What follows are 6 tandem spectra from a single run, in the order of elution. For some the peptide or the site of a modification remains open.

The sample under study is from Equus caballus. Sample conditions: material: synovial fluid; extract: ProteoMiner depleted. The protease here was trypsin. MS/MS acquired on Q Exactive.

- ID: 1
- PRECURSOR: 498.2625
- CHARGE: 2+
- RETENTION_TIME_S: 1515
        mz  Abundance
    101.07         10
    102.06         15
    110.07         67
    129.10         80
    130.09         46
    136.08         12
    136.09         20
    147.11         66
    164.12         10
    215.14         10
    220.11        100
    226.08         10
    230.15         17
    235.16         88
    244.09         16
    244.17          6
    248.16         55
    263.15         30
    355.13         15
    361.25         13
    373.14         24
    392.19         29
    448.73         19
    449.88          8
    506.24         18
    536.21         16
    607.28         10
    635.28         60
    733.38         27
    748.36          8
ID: (+26)-VHENEITK (85%); anything else (15%)
Marked peaks:
m/z 102.06: Imm-E
m/z 110.07: Imm-H
m/z 129.10: y1-H2O
m/z 130.09: y1-NH3
m/z 147.11: y1
m/z 215.14: internal-IT
m/z 226.08: internal-EN-H2O
m/z 230.15: y2-H2O
m/z 235.16: a2
m/z 244.09: internal-EN
m/z 248.16: y2
m/z 263.15: b2
m/z 355.13: internal-ENE-H2O
m/z 361.25: y3
m/z 373.14: internal-ENE
m/z 392.19: b3
m/z 506.24: b4
m/z 607.28: a5
m/z 635.28: b5
m/z 733.38: y6
m/z 748.36: b6

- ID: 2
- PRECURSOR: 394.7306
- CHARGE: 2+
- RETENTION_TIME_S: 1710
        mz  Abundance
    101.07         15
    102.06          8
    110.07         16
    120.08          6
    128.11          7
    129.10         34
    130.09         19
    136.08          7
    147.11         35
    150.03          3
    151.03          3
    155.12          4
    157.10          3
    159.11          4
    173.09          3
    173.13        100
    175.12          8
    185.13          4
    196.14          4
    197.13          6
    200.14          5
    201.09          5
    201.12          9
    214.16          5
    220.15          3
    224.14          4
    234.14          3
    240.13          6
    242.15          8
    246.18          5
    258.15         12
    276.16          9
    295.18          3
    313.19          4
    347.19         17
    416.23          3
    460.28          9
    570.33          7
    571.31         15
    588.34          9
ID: AKEIEAK (55%); KEALEAK (25%); LSQALEK (10%); anything else (10%)
Different peptides fit this precursor.
Marked peaks (first sequence):
m/z 102.06: Imm-E
m/z 129.10: y1-H2O
m/z 130.09: y1-NH3
m/z 147.11: y1
m/z 200.14: b2
m/z 201.12: y2-NH3
m/z 347.19: y3
m/z 460.28: y4
m/z 571.31: b5

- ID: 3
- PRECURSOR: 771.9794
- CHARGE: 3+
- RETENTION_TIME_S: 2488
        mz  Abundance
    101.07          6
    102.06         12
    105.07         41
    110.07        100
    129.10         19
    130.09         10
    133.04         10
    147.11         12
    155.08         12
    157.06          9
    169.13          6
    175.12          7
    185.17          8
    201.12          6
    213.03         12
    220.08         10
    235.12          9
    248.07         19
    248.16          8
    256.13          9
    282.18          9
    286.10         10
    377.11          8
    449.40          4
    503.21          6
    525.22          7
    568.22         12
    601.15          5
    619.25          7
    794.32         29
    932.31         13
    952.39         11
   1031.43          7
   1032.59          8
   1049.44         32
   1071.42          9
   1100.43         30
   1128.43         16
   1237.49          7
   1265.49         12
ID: SC(cam)ESDSPFPVHPGTPEC(cam)C(cam)TK with a sodium ion in place of a proton (+21.982 Da); the site is not settled (90%)
Marked peaks:
m/z 102.06: Imm-E
m/z 110.07: Imm-H
m/z 129.10: y1-H2O
m/z 130.09: y1-NH3
m/z 133.04: Imm-C(cam)
m/z 147.11: y1
m/z 155.08: internal-PG
m/z 220.08: a2
m/z 235.12: internal-HP
m/z 248.07: b2
m/z 248.16: y2
m/z 256.13: internal-PGT
m/z 377.11: b3
m/z 525.22: y9²⁺
m/z 568.22: y4
m/z 601.15: b5
m/z 794.32: y6
m/z 932.31: b8
m/z 952.39: y8
m/z 1031.43: y9-H2O
m/z 1049.44: y9
m/z 1100.43: a10
m/z 1128.43: b10
m/z 1237.49: a11
m/z 1265.49: b11

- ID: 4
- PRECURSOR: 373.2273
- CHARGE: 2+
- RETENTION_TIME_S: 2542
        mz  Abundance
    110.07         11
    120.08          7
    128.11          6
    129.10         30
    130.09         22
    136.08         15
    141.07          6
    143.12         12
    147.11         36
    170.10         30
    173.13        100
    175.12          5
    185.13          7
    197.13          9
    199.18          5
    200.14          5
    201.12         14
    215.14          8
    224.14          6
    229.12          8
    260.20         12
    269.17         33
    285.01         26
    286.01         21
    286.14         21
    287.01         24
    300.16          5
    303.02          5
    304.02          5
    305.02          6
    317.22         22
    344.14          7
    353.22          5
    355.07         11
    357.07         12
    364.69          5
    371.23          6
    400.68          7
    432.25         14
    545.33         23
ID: SILDGLK (30%); SLLDGIK (30%); SLIDGIK (30%)
Leucine and isoleucine cannot be told apart here.
Marked peaks (first sequence):
m/z 129.10: y1-H2O
m/z 130.09: y1-NH3
m/z 147.11: y1
m/z 173.13: a2
m/z 201.12: b2
m/z 260.20: y2
m/z 286.14: internal-LDG
m/z 317.22: y3
m/z 432.25: y4
m/z 545.33: y5

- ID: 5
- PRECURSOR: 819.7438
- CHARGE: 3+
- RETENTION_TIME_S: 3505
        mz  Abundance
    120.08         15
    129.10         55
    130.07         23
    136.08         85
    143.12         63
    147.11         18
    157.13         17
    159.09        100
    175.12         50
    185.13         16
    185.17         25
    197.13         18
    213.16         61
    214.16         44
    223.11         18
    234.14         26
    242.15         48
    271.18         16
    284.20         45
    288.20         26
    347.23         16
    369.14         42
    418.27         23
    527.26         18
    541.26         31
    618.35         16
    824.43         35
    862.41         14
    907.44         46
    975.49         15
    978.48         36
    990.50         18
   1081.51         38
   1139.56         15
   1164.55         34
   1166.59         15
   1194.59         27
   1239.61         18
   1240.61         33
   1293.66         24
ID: LAVTTH(cam)GSPC(cam)LVWASSDAEALSK (65%); anything else (35%)
Marked peaks:
m/z 129.10: y1-H2O
m/z 147.11: y1
m/z 157.13: a2
m/z 159.09: Imm-W
m/z 185.13: b2
m/z 185.17: internal-LV-CO
m/z 213.16: internal-LV
m/z 234.14: y2
m/z 284.20: b3
m/z 347.23: y3
m/z 418.27: y4
m/z 541.26: b10²⁺
m/z 618.35: y6
m/z 824.43: b8
m/z 907.44: y9
m/z 978.48: y10
m/z 1081.51: b10
m/z 1164.55: y11
m/z 1194.59: b11
m/z 1293.66: b12

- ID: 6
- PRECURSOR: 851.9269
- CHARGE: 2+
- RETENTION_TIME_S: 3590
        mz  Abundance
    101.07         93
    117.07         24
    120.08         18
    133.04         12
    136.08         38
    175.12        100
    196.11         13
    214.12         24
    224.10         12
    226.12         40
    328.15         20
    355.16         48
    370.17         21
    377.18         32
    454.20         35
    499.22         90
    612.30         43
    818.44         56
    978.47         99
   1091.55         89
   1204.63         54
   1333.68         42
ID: (cam)-SPQELLC(cam)GASLISDR (75%); anything else (25%)
Marked peaks:
m/z 101.07: Imm-Q
m/z 117.07: a1
m/z 133.04: Imm-C(cam)
m/z 175.12: y1
m/z 214.12: a2
m/z 224.10: b2-H2O
m/z 226.12: internal-PQ
m/z 355.16: internal-PQE
m/z 370.17: b3
m/z 377.18: y3
m/z 499.22: b4
m/z 612.30: b5
m/z 818.44: y8
m/z 978.47: y9
m/z 1091.55: y10
m/z 1204.63: y11
m/z 1333.68: y12